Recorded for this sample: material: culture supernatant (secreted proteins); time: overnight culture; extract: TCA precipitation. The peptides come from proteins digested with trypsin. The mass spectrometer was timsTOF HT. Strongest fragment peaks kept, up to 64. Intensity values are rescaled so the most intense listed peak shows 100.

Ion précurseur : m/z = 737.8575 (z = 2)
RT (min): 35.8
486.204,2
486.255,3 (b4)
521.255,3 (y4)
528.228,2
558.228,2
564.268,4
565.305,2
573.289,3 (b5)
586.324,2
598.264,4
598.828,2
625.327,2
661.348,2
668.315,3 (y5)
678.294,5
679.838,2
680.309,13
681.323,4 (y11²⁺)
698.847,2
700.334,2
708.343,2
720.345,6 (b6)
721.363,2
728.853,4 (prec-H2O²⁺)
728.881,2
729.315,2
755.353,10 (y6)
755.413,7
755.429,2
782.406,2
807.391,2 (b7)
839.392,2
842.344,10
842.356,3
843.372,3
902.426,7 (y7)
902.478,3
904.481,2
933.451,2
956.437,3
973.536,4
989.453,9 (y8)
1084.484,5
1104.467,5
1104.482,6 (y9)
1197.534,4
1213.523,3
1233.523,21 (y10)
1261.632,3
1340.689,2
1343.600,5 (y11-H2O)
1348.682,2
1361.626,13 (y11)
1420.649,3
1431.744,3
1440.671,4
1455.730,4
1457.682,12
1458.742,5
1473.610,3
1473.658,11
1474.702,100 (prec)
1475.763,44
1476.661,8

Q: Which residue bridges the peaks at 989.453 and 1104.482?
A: Here the gap is 115.029, a match for aspartate (D) with its residue mass of 115.027.

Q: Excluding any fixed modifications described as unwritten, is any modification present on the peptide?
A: No.

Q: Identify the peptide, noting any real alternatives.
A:
  LKEDSFSFTNMR: 99%

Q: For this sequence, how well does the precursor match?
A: Compared with the calculated m/z (737.8534), the error amounts to +5.6 ppm.

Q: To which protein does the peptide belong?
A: Uncharacterized protein (D1632_18085, A0A3M7L864), residues 383 to 394.

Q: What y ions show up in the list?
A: y4, y5, y6, y7, y8, y9, y10 and y11.

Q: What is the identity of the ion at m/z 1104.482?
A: m/z 1104.482 is due to y9, that is, the last 9 residues (DSFSFTNMR), charge 1+.